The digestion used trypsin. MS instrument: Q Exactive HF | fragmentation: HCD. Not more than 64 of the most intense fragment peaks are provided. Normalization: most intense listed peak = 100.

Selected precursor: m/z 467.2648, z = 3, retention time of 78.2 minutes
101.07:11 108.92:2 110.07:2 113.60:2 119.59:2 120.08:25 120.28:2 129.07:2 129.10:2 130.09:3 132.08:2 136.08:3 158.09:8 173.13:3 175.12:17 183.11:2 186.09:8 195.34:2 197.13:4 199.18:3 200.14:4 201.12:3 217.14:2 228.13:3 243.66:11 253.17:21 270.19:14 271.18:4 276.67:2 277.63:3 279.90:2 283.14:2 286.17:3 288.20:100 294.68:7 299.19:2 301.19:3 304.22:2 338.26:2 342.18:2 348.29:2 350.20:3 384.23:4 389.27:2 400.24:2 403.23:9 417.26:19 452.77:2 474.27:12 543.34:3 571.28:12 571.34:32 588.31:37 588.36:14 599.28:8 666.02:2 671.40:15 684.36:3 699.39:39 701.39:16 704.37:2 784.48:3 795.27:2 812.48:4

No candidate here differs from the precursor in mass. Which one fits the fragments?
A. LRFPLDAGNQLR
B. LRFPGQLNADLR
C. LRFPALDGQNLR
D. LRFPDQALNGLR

Answer: B
The number of matched b and y ions is 4 for A, 13 for B, 4 for C and 4 for D.

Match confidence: 99%
Labelled peaks: 175.12 = y1; 288.20 = y2; 403.23 = y3; 474.27 = y4; 588.31 = y5; 701.39 = y6; 270.19 = b2; 417.26 = b3; 571.34 = b5; 286.17 = b5^2; 699.39 = b6; 350.20 = b6^2; 812.48 = b7; 158.09 = y1-NH3; 271.18 = y2-NH3; 571.28 = y5-NH3; 684.36 = y6-NH3; 253.17 = b2-NH3; 400.24 = b3-NH3; 389.27 = a3; 543.34 = a5; 671.40 = a6; 186.09 = internal-GQ; 200.14 = internal-LN-CO; 228.13 = internal-LN; 283.14 = internal-PGQ; 101.07 = Q immonium; 120.08 = F immonium